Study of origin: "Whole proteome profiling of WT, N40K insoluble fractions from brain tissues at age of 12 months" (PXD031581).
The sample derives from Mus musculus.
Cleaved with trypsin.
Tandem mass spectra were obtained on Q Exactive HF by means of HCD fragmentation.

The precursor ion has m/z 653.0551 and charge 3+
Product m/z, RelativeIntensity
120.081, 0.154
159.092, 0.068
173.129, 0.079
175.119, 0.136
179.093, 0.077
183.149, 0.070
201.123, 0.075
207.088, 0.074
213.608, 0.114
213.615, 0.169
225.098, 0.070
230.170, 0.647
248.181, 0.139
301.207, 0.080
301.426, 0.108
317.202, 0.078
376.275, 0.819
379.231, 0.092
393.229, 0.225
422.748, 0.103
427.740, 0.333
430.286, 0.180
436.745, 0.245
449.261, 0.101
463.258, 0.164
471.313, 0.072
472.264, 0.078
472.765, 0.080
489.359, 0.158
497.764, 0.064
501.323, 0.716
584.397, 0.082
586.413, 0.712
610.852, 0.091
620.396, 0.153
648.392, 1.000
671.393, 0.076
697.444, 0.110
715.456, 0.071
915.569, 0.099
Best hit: (+229.16)-SIAFHSAVSLEPIK(+229.16)
Probability: 99%
Mods: a TMT 6/10/11-plex tag on the N-terminus and a TMT 6/10/11-plex tag on K14
Chemical formula: C85[13C]8H151N19[15N]2O24
Calculated mass: 1956.1450 Da
Mass error: -0.8 ppm
Backbone bonds with an ion: 12 of 13
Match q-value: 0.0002
Protein match: Serine-threonine kinase receptor-associated protein (Strap, Q9Z1Z2)
Order not fixed by the main ion series: S9-L10
Assignments: 120.081 (immonium F) | 173.129 (SL-CO internal) | 201.123 (SL internal) | 207.088 (HS-H2O internal) | 225.098 (HS internal) | 230.170 (cleaved tag) | 317.202 (b1) | 376.275 (y1) | 393.229 (b5++) | 427.740 (b6-H2O++) | 430.286 (b2) | 436.745 (b6++) | 463.258 (b7-H2O++) | 472.264 (b7++) | 472.765 (b7++ iso1) | 489.359 (y2) | 501.323 (b3) | 586.413 (y3) | 620.396 (a4) | 648.392 (b4) | 697.444 (y4-H2O) | 715.456 (y4) | 915.569 (y6)